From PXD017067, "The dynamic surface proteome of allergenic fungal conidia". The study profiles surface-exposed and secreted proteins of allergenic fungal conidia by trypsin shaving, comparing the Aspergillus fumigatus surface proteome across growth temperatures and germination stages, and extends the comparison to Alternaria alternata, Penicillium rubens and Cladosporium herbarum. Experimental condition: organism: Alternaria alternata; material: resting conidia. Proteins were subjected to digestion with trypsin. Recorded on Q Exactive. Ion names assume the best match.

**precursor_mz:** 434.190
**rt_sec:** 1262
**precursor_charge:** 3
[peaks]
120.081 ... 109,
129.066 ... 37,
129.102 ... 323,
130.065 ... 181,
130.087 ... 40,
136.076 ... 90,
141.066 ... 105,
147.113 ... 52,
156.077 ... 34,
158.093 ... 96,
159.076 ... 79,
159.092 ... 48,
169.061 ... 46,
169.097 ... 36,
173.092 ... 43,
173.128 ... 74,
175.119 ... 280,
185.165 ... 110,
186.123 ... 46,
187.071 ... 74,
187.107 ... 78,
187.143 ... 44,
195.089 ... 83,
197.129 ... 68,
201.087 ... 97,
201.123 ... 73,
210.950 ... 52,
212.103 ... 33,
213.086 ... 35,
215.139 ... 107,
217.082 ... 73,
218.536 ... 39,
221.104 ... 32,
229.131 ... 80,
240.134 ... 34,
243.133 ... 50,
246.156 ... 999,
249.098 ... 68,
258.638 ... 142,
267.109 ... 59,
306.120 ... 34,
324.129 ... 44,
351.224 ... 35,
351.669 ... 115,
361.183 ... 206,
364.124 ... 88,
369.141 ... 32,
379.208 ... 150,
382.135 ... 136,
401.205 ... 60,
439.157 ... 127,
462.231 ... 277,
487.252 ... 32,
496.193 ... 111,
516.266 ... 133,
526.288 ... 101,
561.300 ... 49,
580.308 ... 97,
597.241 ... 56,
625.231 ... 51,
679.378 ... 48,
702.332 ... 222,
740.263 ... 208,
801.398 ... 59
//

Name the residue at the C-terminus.
Arginine (R)

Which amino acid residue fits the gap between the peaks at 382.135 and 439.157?
The distance between the peaks is 57.022, which fits the residue mass of glycine (G), 57.021.

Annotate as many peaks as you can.
158.09	y1-NH3
159.08	internal-DA-CO
159.09	immonium W
173.13	internal-VT-CO
175.12	y1
187.07	internal-DA
195.09	internal-HG
201.12	internal-VT
217.08	a2
229.13	y2-NH3
246.16	y2
249.10	internal-EH-H2O
267.11	internal-EH
306.12	internal-EHG-H2O
324.13	internal-EHG
361.18	y3
364.12	b3-H2O
382.14	b3
439.16	b4
462.23	y4
496.19	internal-HGWD
561.30	y5
597.24	a5
625.23	b5
740.26	b6

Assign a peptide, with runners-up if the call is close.
- DEHGWDVTDAR [0.99]

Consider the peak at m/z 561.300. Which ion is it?
Ion y5 is the peak at m/z 561.300: the last 5 residues (VTDAR), charge 1+.